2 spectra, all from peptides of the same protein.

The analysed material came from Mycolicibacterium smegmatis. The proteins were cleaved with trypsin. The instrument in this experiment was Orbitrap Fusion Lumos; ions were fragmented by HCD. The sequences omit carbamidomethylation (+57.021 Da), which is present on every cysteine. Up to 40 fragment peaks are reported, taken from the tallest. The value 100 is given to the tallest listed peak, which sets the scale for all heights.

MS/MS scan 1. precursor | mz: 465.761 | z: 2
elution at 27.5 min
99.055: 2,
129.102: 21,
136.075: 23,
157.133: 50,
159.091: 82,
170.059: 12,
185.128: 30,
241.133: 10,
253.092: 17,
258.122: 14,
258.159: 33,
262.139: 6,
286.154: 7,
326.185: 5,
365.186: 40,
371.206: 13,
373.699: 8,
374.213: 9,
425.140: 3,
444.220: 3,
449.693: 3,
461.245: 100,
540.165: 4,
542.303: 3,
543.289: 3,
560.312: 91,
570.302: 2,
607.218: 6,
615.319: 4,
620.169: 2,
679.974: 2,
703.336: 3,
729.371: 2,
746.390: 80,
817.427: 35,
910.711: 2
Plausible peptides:
  IAWVSQAR - almost certain
Peak labels: y4+ = 461.245, y5+ = 560.312, immonium W = 159.091, y6+ = 746.390, a2+ = 157.133, y6-NH3++ = 365.186, y7+ = 817.427, internal WV-CO = 258.159, b2+ = 185.128, internal AW = 258.122, b3+ = 371.206, y3+ = 374.213, y6++ = 373.699, internal WV = 286.154, y5-NH3+ = 543.289, y4-NH3+ = 444.220, y5-H2O+ = 542.303, y6-NH3+ = 729.371

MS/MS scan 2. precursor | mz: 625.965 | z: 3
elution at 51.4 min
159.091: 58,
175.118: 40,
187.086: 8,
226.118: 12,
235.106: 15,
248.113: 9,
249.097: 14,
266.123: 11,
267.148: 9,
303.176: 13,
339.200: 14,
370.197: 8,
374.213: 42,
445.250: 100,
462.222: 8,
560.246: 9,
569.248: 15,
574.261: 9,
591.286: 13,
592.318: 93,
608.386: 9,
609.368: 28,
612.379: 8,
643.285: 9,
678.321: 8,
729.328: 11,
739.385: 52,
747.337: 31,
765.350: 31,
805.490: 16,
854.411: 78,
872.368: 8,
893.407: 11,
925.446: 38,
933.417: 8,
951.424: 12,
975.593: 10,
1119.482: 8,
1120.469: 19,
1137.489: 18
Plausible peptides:
  QHPEVSSWADFFAAQR - almost certain
Peak labels: y4+ = 445.250, y5+ = 592.318, y7+ = 854.411, immonium W = 159.091, y6+ = 739.385, y3+ = 374.213, y1+ = 175.118, y8+ = 925.446, b7+ = 765.350, b7-H2O+ = 747.337, b10-NH3+ = 1120.469, b10+ = 1137.489, b10++ = 569.248, b2-NH3+ = 249.097, b5+ = 591.286, y2+ = 303.176, b8+ = 951.424, b2+ = 266.123, b10-H2O++ = 560.246, b2-H2O+ = 248.113, b5-NH3+ = 574.261, b8-H2O+ = 933.417, b10-H2O+ = 1119.482, b6+ = 678.321, y6++ = 370.197

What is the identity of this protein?
Transcriptional regulator WhiB (whiB, A0R5I1).

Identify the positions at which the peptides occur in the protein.
IAWVSQAR (30-37), QHPEVSSWADFFAAQR (97-112).

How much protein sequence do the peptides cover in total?
Coverage: 24 of 118 residues, 20%.